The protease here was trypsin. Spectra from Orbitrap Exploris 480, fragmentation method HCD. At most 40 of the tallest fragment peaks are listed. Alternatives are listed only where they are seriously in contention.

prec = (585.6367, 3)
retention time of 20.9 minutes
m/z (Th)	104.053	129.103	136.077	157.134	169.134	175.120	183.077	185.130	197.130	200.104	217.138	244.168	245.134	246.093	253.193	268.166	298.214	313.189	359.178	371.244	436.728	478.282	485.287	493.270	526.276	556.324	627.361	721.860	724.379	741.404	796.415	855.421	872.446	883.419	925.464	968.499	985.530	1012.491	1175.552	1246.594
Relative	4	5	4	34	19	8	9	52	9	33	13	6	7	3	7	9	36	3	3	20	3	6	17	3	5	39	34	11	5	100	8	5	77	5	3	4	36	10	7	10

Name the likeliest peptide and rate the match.
AQIPVAYSEGFNPHPK
Reliability: confident, 99%

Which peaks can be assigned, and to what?
129.103 (y1-H2O), 136.077 (imm Y), 183.077 (b2-NH3), 200.104 (b2), 244.168 (y2), 313.189 (b3), 478.282 (y4), 721.860 (y13^2+), 796.415 (y7), 925.464 (y8), 1012.491 (y9), 1175.552 (y10), 1246.594 (y11)
Another precursor seems to contribute: ALLMNAANPVR, charge 2, m/z 585.33; its peaks: 175.120 (y1), 185.130 (b2), 298.214 (b3), 371.244 (y3), 485.287 (y4), 556.324 (y5), 627.361 (y6), 741.404 (y7), 872.446 (y8), 985.530 (y9)